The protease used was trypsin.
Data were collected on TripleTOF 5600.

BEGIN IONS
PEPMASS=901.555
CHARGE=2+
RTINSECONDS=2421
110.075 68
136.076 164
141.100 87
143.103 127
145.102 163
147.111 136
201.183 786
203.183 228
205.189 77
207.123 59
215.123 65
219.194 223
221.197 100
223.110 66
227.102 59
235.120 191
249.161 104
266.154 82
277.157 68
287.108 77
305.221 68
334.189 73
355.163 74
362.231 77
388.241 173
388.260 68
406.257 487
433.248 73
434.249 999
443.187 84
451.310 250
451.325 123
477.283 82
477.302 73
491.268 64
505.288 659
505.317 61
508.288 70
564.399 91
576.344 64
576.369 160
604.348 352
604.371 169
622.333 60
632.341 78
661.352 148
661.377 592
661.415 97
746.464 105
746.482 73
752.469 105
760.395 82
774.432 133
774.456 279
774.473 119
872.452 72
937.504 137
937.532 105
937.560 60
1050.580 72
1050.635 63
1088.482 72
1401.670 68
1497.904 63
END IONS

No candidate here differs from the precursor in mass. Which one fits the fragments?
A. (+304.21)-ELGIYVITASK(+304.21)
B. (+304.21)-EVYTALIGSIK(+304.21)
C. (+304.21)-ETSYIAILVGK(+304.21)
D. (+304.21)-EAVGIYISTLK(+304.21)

D, that is, (+304.21)-EAVGIYISTLK(+304.21). The number of matched b and y ions is 3 for A, 3 for B, 3 for C and 9 for D.

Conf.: secure, 99%
Fragment matches: 136.076 is imm Y | 406.257 is a1 | 434.249 is b1 | 451.325 is y1 | 477.302 is a2 | 505.288 is b2 | 564.399 is y2 | 576.369 is a3 | 604.371 is b3 | 661.377 is b4 | 746.464 is a5 | 752.469 is y4 | 774.473 is b5 | 937.532 is b6